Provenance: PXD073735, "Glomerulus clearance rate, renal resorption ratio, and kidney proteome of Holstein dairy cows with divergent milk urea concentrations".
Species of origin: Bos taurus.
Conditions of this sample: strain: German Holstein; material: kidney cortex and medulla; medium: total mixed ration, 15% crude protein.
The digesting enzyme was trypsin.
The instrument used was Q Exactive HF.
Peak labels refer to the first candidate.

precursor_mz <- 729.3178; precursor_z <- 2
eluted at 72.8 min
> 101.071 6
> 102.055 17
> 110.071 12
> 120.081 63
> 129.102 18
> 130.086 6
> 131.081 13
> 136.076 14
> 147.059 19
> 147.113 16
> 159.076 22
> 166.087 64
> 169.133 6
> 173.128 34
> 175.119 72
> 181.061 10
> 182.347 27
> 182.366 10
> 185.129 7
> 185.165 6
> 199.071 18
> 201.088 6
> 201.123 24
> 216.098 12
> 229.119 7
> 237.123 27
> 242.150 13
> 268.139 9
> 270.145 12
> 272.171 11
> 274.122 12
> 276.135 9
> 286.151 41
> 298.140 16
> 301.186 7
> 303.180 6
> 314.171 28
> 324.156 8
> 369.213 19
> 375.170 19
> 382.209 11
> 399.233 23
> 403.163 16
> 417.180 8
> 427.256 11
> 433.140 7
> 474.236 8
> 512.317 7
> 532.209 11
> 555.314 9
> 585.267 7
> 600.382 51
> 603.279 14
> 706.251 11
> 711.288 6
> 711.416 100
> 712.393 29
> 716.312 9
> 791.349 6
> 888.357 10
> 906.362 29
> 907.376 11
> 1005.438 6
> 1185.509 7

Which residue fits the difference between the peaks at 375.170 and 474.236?
A gap of 99.066 fits valine (V), residue mass 99.068.

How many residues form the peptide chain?
Residues: 13.

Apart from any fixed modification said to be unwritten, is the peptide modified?
Yep: propionamide on C3.

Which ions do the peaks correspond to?
166.087 = y_1; 237.123 = y_2; 324.156 = y_3; 201.123 = b_2; 375.170 = b_3; 474.236 = b_4; 603.279 = b_5; 791.349 = b_7; 906.362 = b_8; 1005.438 = b_9; 585.267 = b_5-H2O; 716.312 = b_6-H2O; 888.357 = b_8-H2O; 173.128 = a_2; 403.163 = int(C[+71.0371]VE); 417.180 = int(VEMG); 433.140 = int(EMGD); 102.055 = immonium E; 120.081 = immonium F

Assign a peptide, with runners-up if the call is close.
TVC[+71.0371]VEMGDVESAF - very strong, 99%